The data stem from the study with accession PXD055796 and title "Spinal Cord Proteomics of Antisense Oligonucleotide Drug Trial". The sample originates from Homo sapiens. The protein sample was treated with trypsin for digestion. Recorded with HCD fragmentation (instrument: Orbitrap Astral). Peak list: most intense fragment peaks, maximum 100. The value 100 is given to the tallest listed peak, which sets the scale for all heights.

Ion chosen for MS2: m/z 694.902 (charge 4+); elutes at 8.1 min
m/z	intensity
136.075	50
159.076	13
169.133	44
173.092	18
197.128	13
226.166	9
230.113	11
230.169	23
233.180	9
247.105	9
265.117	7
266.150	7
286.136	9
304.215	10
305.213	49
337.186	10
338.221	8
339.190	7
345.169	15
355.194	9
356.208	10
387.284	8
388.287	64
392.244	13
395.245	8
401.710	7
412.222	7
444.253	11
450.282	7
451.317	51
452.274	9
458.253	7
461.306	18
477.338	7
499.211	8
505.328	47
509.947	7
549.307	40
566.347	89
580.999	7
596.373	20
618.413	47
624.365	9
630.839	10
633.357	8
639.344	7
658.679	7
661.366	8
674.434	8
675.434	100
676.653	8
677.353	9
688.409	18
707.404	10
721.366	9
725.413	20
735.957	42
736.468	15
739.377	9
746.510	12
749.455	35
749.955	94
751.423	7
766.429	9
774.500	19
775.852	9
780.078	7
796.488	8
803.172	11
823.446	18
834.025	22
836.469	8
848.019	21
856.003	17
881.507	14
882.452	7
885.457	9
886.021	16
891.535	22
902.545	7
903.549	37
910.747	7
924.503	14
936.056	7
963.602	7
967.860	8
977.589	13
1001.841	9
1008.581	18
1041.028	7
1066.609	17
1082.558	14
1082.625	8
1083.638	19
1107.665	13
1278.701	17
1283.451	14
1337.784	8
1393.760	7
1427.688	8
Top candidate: [+304.2071]-SLIGVEYK[+304.2071]PVSATGAEDK[+304.2071], 99%
Modified residues: a TMTpro tag on the N-terminus, a TMTpro tag on K8 and a TMTpro tag on K18
Chemical formula: C106[13C]21H209N23[15N]6O38
Calculated monoisotopic mass: 2775.5840 Da
Bond coverage: 15 of 17
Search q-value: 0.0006
Source protein: Bifunctional glutamate/proline--tRNA ligase (EPRS1, P07814)
Protein positions: 944-961
Fragment matches:
675.434,b4+
749.955,b8++
566.347,y2+
451.317,y1+
136.075,Imm-Y
305.213,whole tag
505.328,b2+
618.413,b3+
169.133,internal-PV-CO
903.549,b6+
891.535,b11++
848.019,b10++
725.413,internal-EYK[+304.2071]
596.373,internal-YK[+304.2071]
774.500,b5+
173.092,internal-AT
823.446,y5+
856.003,y11++
1278.701,y10+
1066.609,b7+
924.503,y6+
1082.558,y8+
977.589,b13++
197.128,internal-PV
392.244,b1+
159.076,internal-SA
746.510,a5+
230.113,internal-ATG
707.404,internal-EYK[+304.2071]-H2O
630.839,y10-H2O++
355.194,internal-PVSA
226.166,y1++
766.429,y4+
477.338,a2+
339.190,y3-H2O++
412.222,y5++